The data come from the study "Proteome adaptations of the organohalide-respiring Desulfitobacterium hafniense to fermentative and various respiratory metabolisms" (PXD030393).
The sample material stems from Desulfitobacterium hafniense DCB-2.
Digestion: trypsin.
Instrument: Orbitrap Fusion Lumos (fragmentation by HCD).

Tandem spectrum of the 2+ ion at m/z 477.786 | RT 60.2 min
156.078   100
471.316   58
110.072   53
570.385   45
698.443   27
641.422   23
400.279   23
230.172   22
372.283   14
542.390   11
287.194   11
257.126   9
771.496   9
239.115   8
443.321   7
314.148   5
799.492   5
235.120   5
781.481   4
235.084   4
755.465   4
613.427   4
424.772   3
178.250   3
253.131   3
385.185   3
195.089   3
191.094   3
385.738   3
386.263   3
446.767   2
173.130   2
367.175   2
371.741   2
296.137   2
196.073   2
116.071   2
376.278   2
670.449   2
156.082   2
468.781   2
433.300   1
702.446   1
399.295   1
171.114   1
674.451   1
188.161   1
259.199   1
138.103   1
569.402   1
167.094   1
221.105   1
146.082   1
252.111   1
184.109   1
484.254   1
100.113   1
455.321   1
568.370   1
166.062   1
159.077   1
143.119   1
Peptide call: [TMT6plex]-GIAVAGTH
Reliability: very strong
Molecular formula: C39[13C]4H72N11[15N]O12 | Calculated mass: 953.5497 Da | Share of listed intensity explained: 87%
Explained peaks: 156.078 y1, 257.126 y2, 314.148 y3, 385.185 y4, 484.254 y5, 287.194 b1, 400.279 b2, 471.316 b3, 570.385 b4, 641.422 b5, 698.443 b6, 799.492 b7, 239.115 y2-H2O, 296.137 y3-H2O, 367.175 y4-H2O, 781.481 b7-H2O, 259.199 a1, 372.283 a2, 443.321 a3, 542.390 a4, 613.427 a5, 670.449 a6, 771.496 a7, 468.781 p-H2O++, 143.119 int AV-CO, 159.077 int GT, 171.114 int AV, 110.072 Imm-H, 230.172 tag ion